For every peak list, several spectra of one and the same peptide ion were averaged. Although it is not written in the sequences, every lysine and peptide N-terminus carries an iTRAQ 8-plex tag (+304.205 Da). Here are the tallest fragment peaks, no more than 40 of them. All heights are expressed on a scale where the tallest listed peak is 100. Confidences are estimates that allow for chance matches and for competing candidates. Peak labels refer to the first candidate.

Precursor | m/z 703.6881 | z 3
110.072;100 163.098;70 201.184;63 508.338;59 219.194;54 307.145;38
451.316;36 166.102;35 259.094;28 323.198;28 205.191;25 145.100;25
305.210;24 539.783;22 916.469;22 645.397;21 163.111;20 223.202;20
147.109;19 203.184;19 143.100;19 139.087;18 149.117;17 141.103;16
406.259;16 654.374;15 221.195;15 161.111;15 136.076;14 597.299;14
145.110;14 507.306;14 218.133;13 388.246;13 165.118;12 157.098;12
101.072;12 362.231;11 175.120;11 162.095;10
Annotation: 451.316 (y1 +K) | 508.338 (y2 +G) | 645.397 (y3 +H) | 323.198 (y3^2+) | 539.783 (y7^2+) | 597.299 (y8^2+ +N[Deamidated]) | 406.259 (b1 +T) | 507.306 (b2 +T) | 654.374 (b3 +F) | 916.469 (b5 +FD) | 110.072 (Imm-H) | 305.210 (intact tag)
Rank 1: TTFFDN[Deamidated]GFNDHGK
Posterior probability: 90%
Runners-up: TTFFDNGFN[Deamidated]DHGK, 5%
These differ only in where the modification sits.
PTMs: deamidation on N6
Calculated mass: 2108.0424 Da
Matched intensity: 37%

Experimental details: The sample under study is from Escherichia coli. Fragmented using HCD.